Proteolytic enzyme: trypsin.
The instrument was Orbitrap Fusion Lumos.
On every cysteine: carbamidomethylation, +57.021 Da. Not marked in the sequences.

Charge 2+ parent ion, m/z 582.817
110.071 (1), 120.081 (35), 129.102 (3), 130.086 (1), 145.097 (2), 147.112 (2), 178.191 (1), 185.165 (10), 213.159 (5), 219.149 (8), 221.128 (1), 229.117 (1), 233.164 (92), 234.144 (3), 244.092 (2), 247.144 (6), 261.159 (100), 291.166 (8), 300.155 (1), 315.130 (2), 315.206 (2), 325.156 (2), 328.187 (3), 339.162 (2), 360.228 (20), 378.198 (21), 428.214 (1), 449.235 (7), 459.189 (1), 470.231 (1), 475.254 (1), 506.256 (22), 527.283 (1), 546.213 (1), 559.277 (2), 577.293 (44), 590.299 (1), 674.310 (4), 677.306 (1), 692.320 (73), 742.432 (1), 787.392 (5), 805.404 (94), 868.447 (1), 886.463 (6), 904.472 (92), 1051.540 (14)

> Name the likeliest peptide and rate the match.
LFVLDAGASGSK
Est. probability: 99%
Other contenders: -

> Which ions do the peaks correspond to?
261.159 -> b2 | 805.404 -> y9 | 904.472 -> y10 | 233.164 -> a2 | 692.320 -> y8 | 577.293 -> y7 | 120.081 -> F immonium | 506.256 -> y6 | 378.198 -> y4 | 360.228 -> b3 | 1051.540 -> y11 | 185.165 -> internal VL-28 | 291.166 -> y3 | 219.149 -> internal FV-28 | 449.235 -> y5 | 886.463 -> y10-18 | 247.144 -> internal FV | 787.392 -> y9-18 | 213.159 -> internal VL | 674.310 -> y8-18 | 234.144 -> y2 | 328.187 -> internal VLD | 129.102 -> y1-18 | 559.277 -> y7-18 | 315.130 -> internal DAGA | 147.112 -> y1 | 244.092 -> internal DAG | 300.155 -> internal LDA | 229.117 -> internal LD | 475.254 -> internal FVLD | 130.086 -> y1-17

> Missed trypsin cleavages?
None.

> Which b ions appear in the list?
b2 and b3.